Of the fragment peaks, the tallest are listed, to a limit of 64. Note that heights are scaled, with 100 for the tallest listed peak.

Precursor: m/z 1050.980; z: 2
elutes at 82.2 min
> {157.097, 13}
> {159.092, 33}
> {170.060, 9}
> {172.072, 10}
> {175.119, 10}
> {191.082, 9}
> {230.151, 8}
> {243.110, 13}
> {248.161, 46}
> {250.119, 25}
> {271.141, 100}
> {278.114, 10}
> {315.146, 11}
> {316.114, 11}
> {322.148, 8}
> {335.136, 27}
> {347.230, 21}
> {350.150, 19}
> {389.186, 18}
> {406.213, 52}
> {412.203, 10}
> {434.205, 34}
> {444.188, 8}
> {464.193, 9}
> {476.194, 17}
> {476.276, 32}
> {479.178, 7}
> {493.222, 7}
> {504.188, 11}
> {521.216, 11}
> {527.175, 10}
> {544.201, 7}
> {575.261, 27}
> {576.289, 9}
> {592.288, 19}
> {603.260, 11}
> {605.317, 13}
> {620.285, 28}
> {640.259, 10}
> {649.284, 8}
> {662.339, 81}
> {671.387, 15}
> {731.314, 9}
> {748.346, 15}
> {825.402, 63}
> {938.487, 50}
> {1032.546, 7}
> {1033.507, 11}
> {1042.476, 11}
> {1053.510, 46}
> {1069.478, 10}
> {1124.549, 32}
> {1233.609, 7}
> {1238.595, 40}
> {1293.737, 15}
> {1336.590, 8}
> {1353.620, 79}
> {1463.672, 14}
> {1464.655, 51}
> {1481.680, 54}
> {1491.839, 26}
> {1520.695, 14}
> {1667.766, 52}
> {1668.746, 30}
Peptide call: VGNYWQDNADLYGEEVTK (near certain)
Formula: C93H133N23O33; Calculated mass: 2099.9436 Da; Matched intensity: 78%; Backbone bonds with an ion: 15 of 17; Peptide ends: one end was not made by the enzyme; Order taken from the database: V1-G2, T17-K18
Fragment annotation: 157.097 b2, 159.092 imm W, 172.072 GN internal, 230.151 y2-H2O, 248.161 y2, 250.119 NY-CO internal, 271.141 b3, 278.114 NY internal, 315.146 WQ internal, 316.114 GEE internal, 335.136 GNY internal, 347.230 y3, 350.150 YW internal, 406.213 a4, 434.205 b4, 464.193 NYW internal, 476.276 y4, 479.178 YGEE internal, 521.216 GNYW internal, 592.288 a5, 603.260 b5-NH3, 605.317 y5, 620.285 b5, 662.339 y6, 731.314 b6-NH3, 748.346 b6, 825.402 y7, 938.487 y8, 1042.476 precursor-NH3++, 1053.510 y9, 1124.549 y10, 1238.595 y11, 1336.590 y12-NH3, 1353.620 y12, 1463.672 y13-H2O, 1464.655 y13-NH3, 1481.680 y13, 1667.766 y14

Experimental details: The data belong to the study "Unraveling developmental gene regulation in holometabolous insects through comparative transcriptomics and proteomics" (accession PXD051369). Derived from Bombyx mori. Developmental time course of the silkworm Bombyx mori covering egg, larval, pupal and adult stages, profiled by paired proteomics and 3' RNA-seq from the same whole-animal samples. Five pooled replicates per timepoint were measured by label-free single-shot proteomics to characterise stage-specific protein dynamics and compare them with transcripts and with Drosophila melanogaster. Cleaved with trypsin. Instrument: Orbitrap Exploris 480 (fragmentation by HCD).